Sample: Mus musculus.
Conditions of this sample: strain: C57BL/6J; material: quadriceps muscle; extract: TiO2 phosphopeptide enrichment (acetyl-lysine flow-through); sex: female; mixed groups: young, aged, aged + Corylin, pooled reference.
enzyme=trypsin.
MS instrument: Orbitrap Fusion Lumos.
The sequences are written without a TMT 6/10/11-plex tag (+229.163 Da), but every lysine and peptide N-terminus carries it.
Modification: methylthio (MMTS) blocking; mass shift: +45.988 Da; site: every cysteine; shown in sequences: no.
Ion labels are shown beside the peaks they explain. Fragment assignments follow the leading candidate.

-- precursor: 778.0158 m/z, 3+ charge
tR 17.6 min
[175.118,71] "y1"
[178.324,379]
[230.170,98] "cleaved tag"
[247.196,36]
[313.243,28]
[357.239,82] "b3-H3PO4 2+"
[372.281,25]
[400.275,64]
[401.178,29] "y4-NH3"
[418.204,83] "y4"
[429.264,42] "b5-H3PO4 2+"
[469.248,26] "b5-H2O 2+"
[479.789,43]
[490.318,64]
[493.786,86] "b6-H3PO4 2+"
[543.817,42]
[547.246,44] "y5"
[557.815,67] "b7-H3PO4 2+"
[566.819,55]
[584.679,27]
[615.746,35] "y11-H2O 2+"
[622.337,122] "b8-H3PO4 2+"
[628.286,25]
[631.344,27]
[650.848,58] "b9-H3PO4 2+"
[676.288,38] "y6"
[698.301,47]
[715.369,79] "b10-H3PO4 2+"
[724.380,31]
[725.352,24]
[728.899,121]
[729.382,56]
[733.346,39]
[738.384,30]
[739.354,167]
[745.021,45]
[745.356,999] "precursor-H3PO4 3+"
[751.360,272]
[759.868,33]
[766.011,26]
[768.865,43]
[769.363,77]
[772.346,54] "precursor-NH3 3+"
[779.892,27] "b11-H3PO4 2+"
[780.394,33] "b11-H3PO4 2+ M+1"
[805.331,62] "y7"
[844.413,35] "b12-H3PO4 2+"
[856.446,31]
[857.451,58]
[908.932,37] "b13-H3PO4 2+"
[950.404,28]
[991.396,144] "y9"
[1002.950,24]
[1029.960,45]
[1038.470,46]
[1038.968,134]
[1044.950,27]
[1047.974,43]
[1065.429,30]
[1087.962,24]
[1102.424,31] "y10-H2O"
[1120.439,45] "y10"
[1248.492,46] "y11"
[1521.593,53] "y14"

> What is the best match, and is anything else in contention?
KGS[Phospho]GSEQEGEEEEGGER (confidence 98%)